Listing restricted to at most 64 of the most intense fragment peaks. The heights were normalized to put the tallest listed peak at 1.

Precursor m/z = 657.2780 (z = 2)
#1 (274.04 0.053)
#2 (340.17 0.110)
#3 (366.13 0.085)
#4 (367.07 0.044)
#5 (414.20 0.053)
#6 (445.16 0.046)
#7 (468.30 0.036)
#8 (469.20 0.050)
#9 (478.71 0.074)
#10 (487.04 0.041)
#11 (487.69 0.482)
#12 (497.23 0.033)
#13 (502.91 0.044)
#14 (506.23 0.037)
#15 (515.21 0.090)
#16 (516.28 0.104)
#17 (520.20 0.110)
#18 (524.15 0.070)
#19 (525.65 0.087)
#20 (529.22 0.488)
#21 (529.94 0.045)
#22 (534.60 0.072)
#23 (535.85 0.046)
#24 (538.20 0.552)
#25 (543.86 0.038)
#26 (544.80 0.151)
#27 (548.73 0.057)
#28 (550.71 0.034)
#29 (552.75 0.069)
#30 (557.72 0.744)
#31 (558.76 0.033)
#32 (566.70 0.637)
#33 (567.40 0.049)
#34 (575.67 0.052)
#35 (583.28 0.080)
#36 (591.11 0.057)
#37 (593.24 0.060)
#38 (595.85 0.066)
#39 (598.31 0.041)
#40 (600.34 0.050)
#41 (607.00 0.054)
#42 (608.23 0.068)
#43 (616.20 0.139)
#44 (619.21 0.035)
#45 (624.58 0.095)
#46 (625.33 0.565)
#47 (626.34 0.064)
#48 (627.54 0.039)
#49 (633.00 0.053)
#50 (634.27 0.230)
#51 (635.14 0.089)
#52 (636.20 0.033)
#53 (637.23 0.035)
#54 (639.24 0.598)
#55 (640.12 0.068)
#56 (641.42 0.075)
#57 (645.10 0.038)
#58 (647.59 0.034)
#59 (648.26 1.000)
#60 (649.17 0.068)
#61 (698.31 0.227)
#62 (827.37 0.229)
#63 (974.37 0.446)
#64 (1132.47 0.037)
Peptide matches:
1. [TMT6plex]-HTDDEM[Oxidation]TGY [0.99]
Molecular formula: C51[13C]4H81N12[15N]O22S; Precursor mass error: -2.3 ppm; Cleavages seen: 7 of 8; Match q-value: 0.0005; Protein: Mitogen-activated protein kinase 14 (Mapk14, P70618); Species: Rattus norvegicus; Observed mass: 1312.541 Da; Peptide ends: one end was not made by the enzyme; Order not fixed by the main ion series: H1-T2
Identified fragments:
y3 340.17
b2 468.30
y4-H2O 469.20
b6 2+ 487.69
b7 2+ 538.20
b8 2+ 566.70
b3 583.28
y5 616.20
precursor-H2O 2+ 648.26
b4 698.31
b5 827.37
b6 974.37
b8 1132.47

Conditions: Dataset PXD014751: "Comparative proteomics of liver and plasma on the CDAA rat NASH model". The sample analysed here came from Rattus norvegicus. Recorded for this sample: strain: Han Wistar (RjHan:WI); time: 12 weeks on diet; diet: CDAA and CSAA animals mixed in one TMT plex. Proteins were subjected to digestion with trypsin. Peptides were fragmented with CID and the spectra were recorded on Orbitrap Fusion Lumos. MS2 resolution: low (0.5 m/z tolerance).